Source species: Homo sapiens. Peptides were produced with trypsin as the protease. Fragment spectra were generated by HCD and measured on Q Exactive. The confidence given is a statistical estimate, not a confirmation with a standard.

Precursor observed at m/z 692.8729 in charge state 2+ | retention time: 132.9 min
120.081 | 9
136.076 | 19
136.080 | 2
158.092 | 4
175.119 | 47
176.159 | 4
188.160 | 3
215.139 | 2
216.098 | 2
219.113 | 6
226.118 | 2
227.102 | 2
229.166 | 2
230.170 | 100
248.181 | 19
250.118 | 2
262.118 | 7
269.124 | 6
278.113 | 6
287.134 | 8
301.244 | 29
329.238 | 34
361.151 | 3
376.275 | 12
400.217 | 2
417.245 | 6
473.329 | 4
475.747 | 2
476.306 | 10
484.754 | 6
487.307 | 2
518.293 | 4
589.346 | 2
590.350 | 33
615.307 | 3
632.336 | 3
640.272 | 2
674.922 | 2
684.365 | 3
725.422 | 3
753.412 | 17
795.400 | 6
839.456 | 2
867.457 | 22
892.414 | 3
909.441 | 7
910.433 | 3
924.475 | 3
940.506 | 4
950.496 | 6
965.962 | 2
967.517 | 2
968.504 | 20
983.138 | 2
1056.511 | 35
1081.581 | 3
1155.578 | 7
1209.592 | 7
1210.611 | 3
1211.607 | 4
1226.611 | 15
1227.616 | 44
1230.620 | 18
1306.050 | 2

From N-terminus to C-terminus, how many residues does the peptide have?
A total of 9 residues.

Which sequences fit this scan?
(+229.16)-VFNYNTLER, high

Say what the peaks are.
175.119 y1, 417.245 y3, 518.293 y4, 632.336 y5, 795.400 y6, 909.441 y7, 1056.511 y8, 329.238 b1, 476.306 b2, 590.350 b3, 753.412 b4, 867.457 b5, 968.504 b6, 1081.581 b7, 158.092 y1-17, 287.134 y2-17, 400.217 y3-17, 615.307 y5-17, 892.414 y7-17, 950.496 b6-18, 301.244 a1, 725.422 a4, 839.456 a5, 940.506 a6, 684.365 precursor-17(2+), 215.139 internal TL, 216.098 internal NT, 250.118 internal NY-28, 262.118 internal FN, 278.113 internal NY, 120.081 Imm-F, 136.076 Imm-Y, 230.170 intact tag

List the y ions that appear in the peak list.
y1, y3, y4, y5, y6, y7 and y8.

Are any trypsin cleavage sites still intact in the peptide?
Count: 0.

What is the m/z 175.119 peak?
The ion at m/z 175.119 is y1, corresponding to the last residue (R), charge 1+.

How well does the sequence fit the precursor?
Calc. m/z 692.8748, error -2.7 ppm.